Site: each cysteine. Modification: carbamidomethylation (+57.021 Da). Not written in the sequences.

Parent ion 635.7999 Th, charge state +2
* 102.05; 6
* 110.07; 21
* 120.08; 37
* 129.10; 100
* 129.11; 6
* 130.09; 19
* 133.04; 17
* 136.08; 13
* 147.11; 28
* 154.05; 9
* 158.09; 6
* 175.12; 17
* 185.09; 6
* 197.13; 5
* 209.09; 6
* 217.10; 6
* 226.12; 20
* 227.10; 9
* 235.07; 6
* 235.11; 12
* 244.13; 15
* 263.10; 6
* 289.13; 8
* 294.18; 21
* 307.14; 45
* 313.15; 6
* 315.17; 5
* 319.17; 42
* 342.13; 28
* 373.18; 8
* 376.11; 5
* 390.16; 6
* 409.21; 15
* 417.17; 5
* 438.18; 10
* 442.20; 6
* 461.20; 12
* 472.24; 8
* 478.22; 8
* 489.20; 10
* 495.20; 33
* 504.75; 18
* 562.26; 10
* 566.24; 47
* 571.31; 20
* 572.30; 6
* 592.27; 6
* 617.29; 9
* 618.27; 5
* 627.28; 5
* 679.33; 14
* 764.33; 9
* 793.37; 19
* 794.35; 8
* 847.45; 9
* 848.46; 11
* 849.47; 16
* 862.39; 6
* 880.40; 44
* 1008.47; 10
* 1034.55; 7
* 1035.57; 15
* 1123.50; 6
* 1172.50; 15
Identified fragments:
  120.08 imm F
  129.10 y1-H2O
  130.09 y1-NH3
  133.04 imm C(cam)
  147.11 y1
  235.11 a2
  244.13 DK internal
  263.10 b2
  289.13 y2-H2O
  307.14 y2
  315.17 SNI internal
  373.18 b3-H2O
  438.18 y3
  461.20 b4-NH3
  478.22 b4
  495.20 y4
  504.75 y9++
  562.26 y10++
  566.24 y5
  592.27 b5
  627.28 precursor-NH3++
  679.33 y6
  793.37 y7
  862.39 y8-H2O
  880.40 y8
  1123.50 y10
Candidate: FDKSNIAGMCK
Confidence in the match: 99%
Calculated mass: 1269.5846 Da
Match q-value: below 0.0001
Precursor neutral mass: 1269.585 Da

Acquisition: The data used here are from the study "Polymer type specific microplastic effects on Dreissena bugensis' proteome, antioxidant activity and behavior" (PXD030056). The sample was obtained from Dreissena rostriformis bugensis. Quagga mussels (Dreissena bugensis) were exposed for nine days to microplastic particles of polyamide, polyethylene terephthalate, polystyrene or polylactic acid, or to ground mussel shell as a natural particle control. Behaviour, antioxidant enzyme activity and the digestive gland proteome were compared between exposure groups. Experimental condition: material: digestive gland. Peptides were produced with trypsin as the protease. Recorded on Q Exactive HF-X.